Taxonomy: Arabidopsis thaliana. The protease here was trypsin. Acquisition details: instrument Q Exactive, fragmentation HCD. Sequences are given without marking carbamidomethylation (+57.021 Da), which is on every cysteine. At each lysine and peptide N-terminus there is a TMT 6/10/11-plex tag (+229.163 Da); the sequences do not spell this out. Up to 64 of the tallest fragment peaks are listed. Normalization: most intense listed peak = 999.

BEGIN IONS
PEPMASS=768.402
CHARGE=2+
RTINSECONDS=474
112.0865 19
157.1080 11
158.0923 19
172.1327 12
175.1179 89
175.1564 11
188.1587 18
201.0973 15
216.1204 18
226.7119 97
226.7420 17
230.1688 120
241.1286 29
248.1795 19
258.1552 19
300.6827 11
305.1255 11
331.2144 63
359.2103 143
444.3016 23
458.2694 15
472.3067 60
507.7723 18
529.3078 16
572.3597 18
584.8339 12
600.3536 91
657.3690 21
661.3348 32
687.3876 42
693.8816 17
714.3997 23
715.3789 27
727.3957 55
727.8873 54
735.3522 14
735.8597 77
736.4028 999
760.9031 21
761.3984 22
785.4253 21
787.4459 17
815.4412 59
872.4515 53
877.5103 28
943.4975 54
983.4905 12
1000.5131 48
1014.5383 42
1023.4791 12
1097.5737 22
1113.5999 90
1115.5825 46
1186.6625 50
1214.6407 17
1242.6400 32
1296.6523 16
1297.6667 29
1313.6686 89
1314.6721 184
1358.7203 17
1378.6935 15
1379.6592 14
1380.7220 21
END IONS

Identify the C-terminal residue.
Arginine (R).

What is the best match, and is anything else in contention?
EIQSQQATVM(+15.99)R (99%)

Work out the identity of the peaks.
112.0865: imm(R-NH3); 157.1080: y1-H2O; 158.0923: y1-NH3; 175.1179: y1; 230.1688: tag ion; 258.1552: y2-CH4SO; 305.1255: y2-NH3; 331.2144: a1; 359.2103: b1; 444.3016: a2; 458.2694: y4-CH4SO; 529.3078: y5-CH4SO; 572.3597: a3; 600.3536: b3; 657.3690: y6-CH4SO; 687.3876: b4; 736.4028: precursor-CH4SO++; 785.4253: y7-CH4SO; 787.4459: a5; 815.4412: b5; 872.4515: y8-CH4SO; 943.4975: b6; 1000.5131: y9-CH4SO; 1014.5383: b7; 1097.5737: b8-H2O; 1113.5999: y10-CH4SO; 1115.5825: b8; 1186.6625: a9; 1214.6407: b9

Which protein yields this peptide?
Calcium-transporting ATPase 1, endoplasmic reticulum-type (ECA1, P92939), residues 146 to 156; the same sequence is also encoded elsewhere (other genes: 6).